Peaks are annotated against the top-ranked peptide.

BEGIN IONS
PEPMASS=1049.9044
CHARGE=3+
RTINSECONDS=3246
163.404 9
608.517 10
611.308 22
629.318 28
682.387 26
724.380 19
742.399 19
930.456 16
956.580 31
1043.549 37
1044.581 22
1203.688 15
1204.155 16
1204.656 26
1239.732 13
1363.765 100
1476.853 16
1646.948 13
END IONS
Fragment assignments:
956.580 y_10
1363.765 y_13
682.387 y_13 2+
1476.853 y_14
1646.948 y_16
629.318 b_6
742.399 b_7
611.308 b_6-H2O
724.380 b_7-H2O
Suggested sequence: SVEAELIPAASNYGVGILPFYPLASGLLTGK
Confidence: toss-up, 60%

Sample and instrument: In terms of species, the sample is from Ferrimicrobium acidiphilum DSM 19497. Sample conditions: strain: DSM 19497; material: cells. The protease used was trypsin. Fragmentation was carried out by HCD, with Orbitrap Fusion as the instrument.